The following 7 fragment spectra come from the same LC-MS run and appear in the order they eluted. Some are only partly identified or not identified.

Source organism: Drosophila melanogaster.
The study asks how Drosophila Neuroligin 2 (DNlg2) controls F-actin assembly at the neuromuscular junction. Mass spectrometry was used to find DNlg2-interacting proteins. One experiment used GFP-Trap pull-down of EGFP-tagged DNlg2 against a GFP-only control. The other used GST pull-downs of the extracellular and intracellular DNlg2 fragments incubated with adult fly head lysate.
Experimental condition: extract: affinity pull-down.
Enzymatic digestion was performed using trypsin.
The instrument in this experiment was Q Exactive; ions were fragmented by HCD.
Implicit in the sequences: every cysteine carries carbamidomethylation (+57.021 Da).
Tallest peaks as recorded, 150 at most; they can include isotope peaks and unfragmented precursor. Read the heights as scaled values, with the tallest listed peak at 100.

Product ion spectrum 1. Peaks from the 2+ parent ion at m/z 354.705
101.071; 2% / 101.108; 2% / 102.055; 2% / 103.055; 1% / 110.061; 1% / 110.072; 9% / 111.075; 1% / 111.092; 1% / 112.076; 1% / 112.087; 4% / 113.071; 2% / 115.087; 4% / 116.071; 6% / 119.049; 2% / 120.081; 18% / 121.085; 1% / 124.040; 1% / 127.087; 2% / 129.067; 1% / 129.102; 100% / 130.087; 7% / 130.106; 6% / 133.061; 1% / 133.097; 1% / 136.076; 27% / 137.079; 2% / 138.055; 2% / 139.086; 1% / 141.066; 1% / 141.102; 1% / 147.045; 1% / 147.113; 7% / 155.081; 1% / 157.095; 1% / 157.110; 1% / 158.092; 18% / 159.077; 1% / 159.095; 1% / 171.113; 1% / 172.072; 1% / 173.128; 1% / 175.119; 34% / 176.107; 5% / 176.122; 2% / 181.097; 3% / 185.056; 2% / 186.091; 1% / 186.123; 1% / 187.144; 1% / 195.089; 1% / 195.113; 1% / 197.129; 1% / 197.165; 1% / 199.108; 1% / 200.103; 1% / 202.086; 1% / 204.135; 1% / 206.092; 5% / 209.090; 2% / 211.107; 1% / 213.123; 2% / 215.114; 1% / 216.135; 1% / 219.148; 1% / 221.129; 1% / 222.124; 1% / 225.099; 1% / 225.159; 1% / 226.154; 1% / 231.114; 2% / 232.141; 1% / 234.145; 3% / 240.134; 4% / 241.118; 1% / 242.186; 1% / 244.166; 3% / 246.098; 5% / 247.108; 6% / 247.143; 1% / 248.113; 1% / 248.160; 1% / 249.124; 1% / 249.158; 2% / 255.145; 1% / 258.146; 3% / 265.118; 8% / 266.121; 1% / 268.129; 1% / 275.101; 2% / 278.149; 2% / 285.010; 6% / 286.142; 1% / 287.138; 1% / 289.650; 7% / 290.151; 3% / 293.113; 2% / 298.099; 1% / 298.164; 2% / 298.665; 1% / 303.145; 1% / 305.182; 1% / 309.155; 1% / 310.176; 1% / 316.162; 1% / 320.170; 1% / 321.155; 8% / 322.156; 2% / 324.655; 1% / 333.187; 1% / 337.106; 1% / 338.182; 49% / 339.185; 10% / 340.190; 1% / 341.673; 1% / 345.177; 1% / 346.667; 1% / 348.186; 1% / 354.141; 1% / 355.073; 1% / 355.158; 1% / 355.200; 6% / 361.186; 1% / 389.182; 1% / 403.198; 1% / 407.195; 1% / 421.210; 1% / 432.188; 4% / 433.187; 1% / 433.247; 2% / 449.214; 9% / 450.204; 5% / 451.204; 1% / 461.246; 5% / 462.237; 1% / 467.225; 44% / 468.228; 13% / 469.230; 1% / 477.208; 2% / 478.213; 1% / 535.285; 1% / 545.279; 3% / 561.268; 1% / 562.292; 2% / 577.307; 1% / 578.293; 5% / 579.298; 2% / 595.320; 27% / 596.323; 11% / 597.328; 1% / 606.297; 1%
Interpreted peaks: none made
Sequence: unassigned
Observed mass: 707.395 Da

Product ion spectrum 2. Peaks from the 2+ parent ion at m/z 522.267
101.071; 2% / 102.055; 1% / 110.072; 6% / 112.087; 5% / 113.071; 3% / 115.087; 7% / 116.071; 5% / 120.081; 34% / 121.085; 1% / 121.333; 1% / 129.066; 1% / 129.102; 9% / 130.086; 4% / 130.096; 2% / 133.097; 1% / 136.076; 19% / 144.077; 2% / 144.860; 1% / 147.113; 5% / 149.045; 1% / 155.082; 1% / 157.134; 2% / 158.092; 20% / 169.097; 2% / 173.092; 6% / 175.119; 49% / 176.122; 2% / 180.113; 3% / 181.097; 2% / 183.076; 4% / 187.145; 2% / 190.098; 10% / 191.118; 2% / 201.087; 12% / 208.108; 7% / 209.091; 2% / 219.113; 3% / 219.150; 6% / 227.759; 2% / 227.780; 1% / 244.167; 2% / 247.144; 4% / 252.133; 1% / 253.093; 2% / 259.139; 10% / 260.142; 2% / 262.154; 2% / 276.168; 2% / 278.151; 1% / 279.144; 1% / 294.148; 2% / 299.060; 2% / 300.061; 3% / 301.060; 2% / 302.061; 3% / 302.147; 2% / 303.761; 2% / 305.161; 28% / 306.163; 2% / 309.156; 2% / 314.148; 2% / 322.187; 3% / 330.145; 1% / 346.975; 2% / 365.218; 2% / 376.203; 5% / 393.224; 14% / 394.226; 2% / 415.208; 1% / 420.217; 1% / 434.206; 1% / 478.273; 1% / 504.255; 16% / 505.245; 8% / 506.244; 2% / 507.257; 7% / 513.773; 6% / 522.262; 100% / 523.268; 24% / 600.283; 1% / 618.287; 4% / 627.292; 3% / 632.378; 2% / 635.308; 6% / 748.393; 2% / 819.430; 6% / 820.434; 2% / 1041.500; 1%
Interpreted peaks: none made
Sequence: unknown
Observed mass: 1042.519 Da

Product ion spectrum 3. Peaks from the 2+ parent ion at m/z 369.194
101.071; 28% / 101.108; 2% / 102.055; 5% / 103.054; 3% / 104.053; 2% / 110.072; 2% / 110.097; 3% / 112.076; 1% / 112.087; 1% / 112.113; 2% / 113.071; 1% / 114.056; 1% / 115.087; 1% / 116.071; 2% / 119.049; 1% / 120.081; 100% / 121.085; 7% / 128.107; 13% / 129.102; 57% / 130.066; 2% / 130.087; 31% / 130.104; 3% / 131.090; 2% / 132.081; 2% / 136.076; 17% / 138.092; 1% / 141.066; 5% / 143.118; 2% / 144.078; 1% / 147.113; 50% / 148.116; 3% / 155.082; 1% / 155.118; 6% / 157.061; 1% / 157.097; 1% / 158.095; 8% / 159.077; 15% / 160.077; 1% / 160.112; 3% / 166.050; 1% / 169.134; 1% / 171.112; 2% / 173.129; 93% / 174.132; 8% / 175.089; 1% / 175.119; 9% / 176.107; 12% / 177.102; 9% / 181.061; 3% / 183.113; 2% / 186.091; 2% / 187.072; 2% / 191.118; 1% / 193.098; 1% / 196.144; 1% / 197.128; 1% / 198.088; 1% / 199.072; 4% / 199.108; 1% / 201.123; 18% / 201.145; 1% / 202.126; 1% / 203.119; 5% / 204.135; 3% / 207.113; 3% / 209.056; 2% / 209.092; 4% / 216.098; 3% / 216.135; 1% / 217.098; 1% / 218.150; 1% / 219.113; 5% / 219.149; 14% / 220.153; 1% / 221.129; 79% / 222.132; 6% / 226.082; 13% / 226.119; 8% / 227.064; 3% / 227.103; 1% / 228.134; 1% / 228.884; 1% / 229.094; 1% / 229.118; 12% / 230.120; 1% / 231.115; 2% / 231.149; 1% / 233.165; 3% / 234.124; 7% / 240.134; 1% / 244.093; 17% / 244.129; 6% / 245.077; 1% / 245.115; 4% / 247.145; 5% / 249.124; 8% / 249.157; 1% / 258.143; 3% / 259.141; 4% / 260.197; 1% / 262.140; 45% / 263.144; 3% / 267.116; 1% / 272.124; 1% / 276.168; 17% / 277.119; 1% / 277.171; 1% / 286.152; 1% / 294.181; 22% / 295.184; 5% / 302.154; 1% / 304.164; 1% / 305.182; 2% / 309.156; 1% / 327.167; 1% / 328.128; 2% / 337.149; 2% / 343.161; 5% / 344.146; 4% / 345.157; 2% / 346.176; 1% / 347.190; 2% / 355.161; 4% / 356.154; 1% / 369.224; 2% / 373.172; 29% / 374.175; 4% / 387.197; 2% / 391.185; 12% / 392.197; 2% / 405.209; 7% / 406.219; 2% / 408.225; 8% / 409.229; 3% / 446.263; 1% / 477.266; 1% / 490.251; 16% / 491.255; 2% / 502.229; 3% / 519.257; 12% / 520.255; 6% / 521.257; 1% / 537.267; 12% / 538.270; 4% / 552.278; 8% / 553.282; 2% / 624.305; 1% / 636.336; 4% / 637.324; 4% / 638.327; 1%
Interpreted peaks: y(1) +K 147.113 | y(2) +D 262.140 | b(2) +VG 157.097 | b(3) +T 258.143 | b(4) +F 405.209 | y(1)-NH3 130.087 | y(2)-H2O 244.129 | y(2)-NH3 245.115 | b(3)-H2O 240.134 | a(2) 129.102 | imm K 101.108 | imm F 120.081 | imm F iso1 121.085 | a(2) iso1 130.104 | y(1)-NH3 iso1 131.090 | y(1) iso1 148.116 | y(2) iso1 263.144
Sequence: VGTFADK, probability 30%; else ISGFEGK, probability 10%
Different peptides fit this precursor.
Observed mass: 736.373 Da

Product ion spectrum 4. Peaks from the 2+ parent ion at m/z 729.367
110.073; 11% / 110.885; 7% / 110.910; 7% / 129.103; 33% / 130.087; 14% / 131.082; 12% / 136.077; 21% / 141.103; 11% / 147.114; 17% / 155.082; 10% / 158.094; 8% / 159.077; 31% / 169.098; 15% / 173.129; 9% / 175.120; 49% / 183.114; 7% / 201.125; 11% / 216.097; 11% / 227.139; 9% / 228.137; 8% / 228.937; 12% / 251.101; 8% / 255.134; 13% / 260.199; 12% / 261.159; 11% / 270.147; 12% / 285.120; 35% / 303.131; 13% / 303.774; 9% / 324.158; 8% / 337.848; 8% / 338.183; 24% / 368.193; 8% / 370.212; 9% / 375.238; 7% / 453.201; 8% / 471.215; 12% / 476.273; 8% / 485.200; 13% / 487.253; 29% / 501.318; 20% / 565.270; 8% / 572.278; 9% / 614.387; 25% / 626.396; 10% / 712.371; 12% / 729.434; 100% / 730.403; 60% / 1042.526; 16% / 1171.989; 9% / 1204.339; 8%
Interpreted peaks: y(1) +K 147.114 | y(2) +N 261.159 | y(4) +PE 487.253 | y(10) 1042.526 | b(2) +SA 159.077 | b(3) +G 216.097 | b(4) +S 303.131 | y(1)-H2O 129.103 | y(1)-NH3 130.087 | b(4)-H2O 285.120 | a(2) 131.082 | internal PGVN 368.193
Sequence: SAGSIPGVNSTPENK, probability 90%
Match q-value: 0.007
Observed mass: 1456.719 Da
Order taken from the database: S1-A2, P6-T11, P12-E13

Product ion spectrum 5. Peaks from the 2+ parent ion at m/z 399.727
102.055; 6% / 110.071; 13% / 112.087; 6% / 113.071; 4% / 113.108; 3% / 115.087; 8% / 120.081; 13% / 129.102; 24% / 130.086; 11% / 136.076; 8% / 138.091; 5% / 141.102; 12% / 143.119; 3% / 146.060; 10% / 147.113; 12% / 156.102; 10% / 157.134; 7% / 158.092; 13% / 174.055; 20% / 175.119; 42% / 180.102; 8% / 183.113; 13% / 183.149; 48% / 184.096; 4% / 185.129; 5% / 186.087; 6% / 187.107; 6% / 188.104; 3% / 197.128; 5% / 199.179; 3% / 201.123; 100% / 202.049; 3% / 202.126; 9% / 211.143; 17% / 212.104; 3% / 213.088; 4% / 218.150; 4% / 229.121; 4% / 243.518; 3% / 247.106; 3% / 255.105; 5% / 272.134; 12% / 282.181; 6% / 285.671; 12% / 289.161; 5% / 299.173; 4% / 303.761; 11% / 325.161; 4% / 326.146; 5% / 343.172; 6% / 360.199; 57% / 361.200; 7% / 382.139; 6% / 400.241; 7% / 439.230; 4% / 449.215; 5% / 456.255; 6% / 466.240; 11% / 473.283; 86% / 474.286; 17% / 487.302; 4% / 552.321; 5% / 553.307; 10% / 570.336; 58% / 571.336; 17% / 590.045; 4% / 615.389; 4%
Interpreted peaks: y(1) +R 175.119 | y(2) +N 289.161 | y(3) +A 360.199 | y(4) +L 473.283 | y(5) +P 570.336 | y(5)^2+ 285.671 | b(2) +DL 229.121 | y(1)-NH3 158.092 | y(2)-NH3 272.134 | y(3)-NH3 343.172 | y(4)-NH3 456.255 | y(5)-NH3 553.307 | a(2) 201.123 | internal LA-CO 157.134 | internal LP-CO 183.149 | internal LA 185.129 | internal AN 186.087 | internal LP 211.143 | internal PLA 282.181 | internal LAN 299.173 | imm R-NH3 112.087 | a(2) iso1 202.126 | y(3) iso1 361.200 | y(4) iso1 474.286 | y(5) iso1 571.336
Sequence: DLPLANR, probability 85%
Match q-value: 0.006
Observed mass: 797.439 Da
Order taken from the database: D1-L2

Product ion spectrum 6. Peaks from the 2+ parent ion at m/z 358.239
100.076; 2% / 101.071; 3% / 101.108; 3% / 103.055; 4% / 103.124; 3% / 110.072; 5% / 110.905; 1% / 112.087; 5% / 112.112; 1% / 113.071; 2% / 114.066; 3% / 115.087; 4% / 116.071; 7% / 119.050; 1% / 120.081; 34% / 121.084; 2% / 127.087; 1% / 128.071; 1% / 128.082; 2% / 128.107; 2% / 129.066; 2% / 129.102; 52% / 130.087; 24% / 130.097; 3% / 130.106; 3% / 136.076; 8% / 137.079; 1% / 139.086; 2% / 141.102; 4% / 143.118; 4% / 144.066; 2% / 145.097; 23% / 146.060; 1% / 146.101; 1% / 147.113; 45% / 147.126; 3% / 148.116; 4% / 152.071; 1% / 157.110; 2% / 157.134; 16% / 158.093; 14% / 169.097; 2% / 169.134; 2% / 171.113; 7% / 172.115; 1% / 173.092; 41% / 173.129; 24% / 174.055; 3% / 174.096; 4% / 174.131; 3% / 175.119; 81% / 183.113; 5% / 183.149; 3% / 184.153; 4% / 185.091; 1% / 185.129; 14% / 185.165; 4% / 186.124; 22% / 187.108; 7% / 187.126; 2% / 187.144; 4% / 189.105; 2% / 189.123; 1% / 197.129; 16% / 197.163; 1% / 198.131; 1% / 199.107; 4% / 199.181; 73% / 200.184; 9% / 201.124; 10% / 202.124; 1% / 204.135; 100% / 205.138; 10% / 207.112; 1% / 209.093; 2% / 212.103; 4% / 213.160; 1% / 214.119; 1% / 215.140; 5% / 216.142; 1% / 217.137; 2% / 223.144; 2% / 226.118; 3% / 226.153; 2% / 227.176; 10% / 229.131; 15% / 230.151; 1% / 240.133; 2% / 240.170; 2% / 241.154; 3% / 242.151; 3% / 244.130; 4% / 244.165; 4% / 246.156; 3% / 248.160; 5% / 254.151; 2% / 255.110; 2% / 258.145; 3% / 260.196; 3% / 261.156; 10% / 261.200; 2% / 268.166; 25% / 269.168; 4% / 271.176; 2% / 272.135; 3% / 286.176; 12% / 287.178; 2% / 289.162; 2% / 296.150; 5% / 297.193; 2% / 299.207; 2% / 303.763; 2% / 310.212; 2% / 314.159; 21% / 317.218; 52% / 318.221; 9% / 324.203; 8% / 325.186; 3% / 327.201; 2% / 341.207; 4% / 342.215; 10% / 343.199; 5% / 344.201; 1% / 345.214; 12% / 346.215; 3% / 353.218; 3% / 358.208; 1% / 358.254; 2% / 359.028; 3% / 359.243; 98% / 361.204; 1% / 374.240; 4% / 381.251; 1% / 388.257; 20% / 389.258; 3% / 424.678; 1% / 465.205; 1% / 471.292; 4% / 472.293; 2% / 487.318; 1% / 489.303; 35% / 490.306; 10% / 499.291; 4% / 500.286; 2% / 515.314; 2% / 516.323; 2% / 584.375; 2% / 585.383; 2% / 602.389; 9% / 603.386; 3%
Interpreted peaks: y(1) +K 147.113 | y(2) +G 204.135 | y(3) +L 317.218 | y(4) +A 388.257 | y(5) +T 489.303 | y(6) +I 602.389 | b(2) +II 227.176 | y(1)-H2O 129.102 | y(1)-NH3 130.087 | y(2)-H2O 186.124 | y(2)-NH3 187.108 | y(3)-H2O 299.207 | y(5)-H2O 471.292 | y(6)-H2O 584.375 | b(3)-H2O 310.212 | b(4)-H2O 381.251 | a(2) 199.181 | internal ALG 242.151 | internal ITA-H2O 268.166 | internal ITA 286.176 | internal TALG 343.199 | imm K 101.108 | y(1)-H2O iso1 130.106 | y(1) iso1 148.116 | y(2)-H2O iso1 187.126 | a(2) iso1 200.184 | y(2) iso1 205.138 | internal ITA-H2O iso1 269.168 | internal ITA iso1 287.178 | y(3) iso1 318.221 | internal TALG iso1 344.201 | y(4) iso1 389.258 | y(5)-H2O iso1 472.293 | y(5) iso1 490.306
Sequence: IITALGK, probability 98%
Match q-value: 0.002
Observed mass: 714.463 Da
Order taken from the database: none

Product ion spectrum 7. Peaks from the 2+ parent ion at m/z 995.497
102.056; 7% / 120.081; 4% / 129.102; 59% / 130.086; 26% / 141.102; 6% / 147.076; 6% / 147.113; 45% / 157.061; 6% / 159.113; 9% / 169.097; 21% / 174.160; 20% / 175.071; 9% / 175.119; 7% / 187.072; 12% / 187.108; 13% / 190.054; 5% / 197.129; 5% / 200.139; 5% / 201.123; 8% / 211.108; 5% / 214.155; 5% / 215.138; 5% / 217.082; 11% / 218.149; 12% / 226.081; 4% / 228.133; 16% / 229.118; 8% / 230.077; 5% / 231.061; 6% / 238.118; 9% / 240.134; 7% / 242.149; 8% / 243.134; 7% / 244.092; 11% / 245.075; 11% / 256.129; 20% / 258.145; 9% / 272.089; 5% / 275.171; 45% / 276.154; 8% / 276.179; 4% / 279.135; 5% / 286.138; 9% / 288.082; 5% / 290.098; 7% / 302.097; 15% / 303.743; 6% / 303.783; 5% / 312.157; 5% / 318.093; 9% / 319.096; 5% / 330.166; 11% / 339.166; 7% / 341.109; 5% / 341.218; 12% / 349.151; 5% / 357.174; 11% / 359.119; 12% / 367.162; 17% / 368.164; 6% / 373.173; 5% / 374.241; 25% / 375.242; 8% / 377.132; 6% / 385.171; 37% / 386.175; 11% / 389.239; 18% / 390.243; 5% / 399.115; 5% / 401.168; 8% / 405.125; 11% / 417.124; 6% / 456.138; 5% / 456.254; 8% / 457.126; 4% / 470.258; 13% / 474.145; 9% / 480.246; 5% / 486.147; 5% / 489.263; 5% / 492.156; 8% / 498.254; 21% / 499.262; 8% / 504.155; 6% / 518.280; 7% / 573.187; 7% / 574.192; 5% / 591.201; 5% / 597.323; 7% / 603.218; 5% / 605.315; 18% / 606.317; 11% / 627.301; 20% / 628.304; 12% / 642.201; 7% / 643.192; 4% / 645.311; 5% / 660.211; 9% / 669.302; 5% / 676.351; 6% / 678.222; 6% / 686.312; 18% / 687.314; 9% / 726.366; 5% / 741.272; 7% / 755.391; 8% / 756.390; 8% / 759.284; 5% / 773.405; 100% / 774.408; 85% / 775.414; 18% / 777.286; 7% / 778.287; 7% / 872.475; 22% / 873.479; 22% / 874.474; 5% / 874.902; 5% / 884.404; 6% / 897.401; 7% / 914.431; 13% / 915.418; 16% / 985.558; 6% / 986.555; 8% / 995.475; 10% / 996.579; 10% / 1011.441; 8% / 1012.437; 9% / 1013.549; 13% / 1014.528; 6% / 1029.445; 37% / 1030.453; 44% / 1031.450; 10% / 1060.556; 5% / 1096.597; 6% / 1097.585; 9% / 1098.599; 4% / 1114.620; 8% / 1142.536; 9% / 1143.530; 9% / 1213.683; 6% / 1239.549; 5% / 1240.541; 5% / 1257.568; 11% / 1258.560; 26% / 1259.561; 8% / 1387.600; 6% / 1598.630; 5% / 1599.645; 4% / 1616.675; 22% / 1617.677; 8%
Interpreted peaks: none made
Sequence: no confident match
Observed mass: 1988.979 Da
Part of the spectrum fits: EGLRDDLDDIDENDVGAK (2+), giving y(1) 147.113 | b(2) 187.072 | y(2) 218.149 | y(3) 275.171 | y(4) 374.241 | b(4) 456.254 | y(5) 489.263 | b(6) 686.312 | b(9) 1029.445 | b(10) 1142.536